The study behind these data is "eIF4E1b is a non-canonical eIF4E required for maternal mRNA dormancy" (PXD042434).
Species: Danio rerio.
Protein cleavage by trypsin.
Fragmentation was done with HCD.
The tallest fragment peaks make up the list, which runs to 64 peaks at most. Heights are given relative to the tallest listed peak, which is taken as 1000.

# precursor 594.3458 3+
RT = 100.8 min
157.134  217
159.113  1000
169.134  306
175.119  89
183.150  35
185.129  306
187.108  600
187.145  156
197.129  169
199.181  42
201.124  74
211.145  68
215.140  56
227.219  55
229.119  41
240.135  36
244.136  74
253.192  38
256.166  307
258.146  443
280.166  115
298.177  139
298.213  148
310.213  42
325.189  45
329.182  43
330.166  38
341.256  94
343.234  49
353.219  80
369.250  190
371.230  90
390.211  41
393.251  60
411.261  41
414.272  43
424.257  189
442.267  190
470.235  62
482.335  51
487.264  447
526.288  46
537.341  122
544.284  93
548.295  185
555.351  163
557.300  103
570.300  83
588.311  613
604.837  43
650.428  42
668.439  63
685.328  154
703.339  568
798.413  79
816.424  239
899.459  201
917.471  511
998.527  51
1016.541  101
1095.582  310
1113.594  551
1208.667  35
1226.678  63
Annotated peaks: 175.119 [y1 +R]; 390.211 [y3 +TN]; 487.264 [y4 +P]; 244.136 [y4 2+]; 588.311 [y5 +T]; 703.339 [y6 +D]; 816.424 [y7 +L]; 917.471 [y8 +T]; 1016.541 [y9 +V]; 1113.594 [y10 +P]; 557.300 [y10 2+]; 1226.678 [y11 +L]; 187.108 [b2 +SV]; 258.146 [b3 +A]; 371.230 [b4 +L]; 442.267 [b5 +A]; 555.351 [b6 +I]; 668.439 [b7 +L]; 470.235 [y4-NH3]; 570.300 [y5-H2O]; 685.328 [y6-H2O]; 798.413 [y7-H2O]; 899.459 [y8-H2O]; 998.527 [y9-H2O]; 1095.582 [y10-H2O]; 548.295 [y10-H2O 2+]; 1208.667 [y11-H2O]; 604.837 [y11-H2O 2+]; 240.135 [b3-H2O]; 353.219 [b4-H2O]; 424.257 [b5-H2O]; 537.341 [b6-H2O]; 650.428 [b7-H2O]; 159.113 [a2]; 343.234 [a4]; 414.272 [a5]; 157.134 [internal-AL-CO]; 169.134 [internal-PV-CO]; 183.150 [internal-LP-CO]; 185.129 [internal-AL]; 187.145 [internal-TL-CO]; 197.129 [internal-PV]; 201.124 [internal-VT]; 211.145 [internal-LP]; 215.140 [internal-TL]; 229.119 [internal-LD]; 256.166 [internal-ALA]; 280.166 [internal-PVT-H2O]; 298.177 [internal-PVT]; 298.213 [internal-LAI]; 310.213 [internal-LPV]; 330.166 [internal-TLD]; 369.250 [internal-ALAI]; 411.261 [internal-LPVT]; 526.288 [internal-PVTLD]
Possible sequences:
1. SVALAILPVTLDTPTNR, near certain, 99%
Molecular formula: C79H137N21O25
Mass error: +3.4 ppm
Intensity explained: 95%
Bonds covered: 14 of 16
Precursor neutral mass: 1780.016 Da
Order not fixed by the main ion series: S1-V2, T15-N16